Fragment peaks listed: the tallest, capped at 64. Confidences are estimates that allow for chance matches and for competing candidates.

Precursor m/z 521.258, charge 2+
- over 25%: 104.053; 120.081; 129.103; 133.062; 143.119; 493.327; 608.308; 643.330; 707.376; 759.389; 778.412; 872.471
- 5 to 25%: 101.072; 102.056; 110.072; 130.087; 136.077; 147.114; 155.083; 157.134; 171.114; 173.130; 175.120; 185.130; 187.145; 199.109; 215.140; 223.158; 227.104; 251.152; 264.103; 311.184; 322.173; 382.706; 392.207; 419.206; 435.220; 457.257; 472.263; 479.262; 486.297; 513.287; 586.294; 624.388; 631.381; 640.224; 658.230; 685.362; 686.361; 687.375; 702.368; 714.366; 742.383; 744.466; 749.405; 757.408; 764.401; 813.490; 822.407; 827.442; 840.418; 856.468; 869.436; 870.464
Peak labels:
133.062 y1
264.103 y2
251.152 b2
479.262 b4
608.308 b5
707.376 b6
778.412 b7
223.158 a2
102.056 Imm-E
104.053 Imm-M
110.072 Imm-H
Candidate peptides:
#1 HIVEEVAMN 0.99
Modified residues: none
Molecular formula: C44H72N12O15S
Calculated mass: 1040.4961 Da
Matched intensity: 23%
Cleavages seen: 6 of 8
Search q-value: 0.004
Protein match: Uncharacterized protein, PH0010 family/AmmeMemoRadiSam system protein A/AmmeMemoRadiSam system protein B (SAMN02745219_01822, A0A1M6GT29)

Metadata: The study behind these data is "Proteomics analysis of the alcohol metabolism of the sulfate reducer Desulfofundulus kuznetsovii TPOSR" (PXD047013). Biological source: Desulfofundulus sp. TPOSR. Experimental condition: strain: TPOSR (DSM 110707); genome: GCF_011393055.1; material: cells; treatment: methanol (20 mM) as electron donor; time: mid-exponential phase. The digest was prepared with trypsin. Mass spectrometer Orbitrap Exploris 480, fragmentation HCD.